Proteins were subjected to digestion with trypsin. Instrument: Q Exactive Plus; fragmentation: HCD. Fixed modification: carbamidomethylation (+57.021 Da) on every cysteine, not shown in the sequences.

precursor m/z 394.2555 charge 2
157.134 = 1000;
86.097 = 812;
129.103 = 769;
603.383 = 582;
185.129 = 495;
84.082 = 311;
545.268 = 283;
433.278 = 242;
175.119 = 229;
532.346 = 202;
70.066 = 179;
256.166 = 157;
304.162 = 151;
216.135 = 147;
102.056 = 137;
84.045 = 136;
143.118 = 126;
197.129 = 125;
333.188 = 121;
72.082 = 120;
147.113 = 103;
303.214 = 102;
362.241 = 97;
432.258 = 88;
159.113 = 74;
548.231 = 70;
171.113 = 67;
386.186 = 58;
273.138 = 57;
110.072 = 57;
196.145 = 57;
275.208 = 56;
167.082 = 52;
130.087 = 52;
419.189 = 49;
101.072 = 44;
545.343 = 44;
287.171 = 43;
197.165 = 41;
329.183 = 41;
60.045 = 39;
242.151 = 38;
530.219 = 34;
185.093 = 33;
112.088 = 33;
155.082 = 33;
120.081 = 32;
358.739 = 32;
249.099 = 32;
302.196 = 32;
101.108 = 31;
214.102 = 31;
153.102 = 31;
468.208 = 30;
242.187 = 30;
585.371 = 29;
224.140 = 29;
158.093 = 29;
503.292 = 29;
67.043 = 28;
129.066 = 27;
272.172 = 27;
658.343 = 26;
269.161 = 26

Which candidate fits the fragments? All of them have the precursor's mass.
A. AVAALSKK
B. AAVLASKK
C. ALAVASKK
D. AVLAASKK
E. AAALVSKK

C (ALAVASKK). Ion matches (b and y): 6 for A, 6 for B, 10 for C, 6 for D and 4 for E.

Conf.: 0.99
Fragment annotation:
- a2, 157.13
- imm. L/I, 86.10
- y1-H2O, 129.10
- y6, 603.38
- b2, 185.13
- imm. K-NH3, 84.08
- y4, 433.28
- y5, 532.35
- b3, 256.17
- int(SK), 216.14
- int(AV-CO), 143.12
- imm. V, 72.08
- y1, 147.11
- y3, 362.24
- int(AV), 171.11
- y2, 275.21
- y1-NH3, 130.09
- int(ASK), 287.17
- int(AVAS), 329.18
- imm. S, 60.05
- int(AVA), 242.15
- y7 2+, 358.74
- y6 2+, 302.20
- imm. K, 101.11
- y6-H2O, 585.37
- int(ASK-H2O), 269.16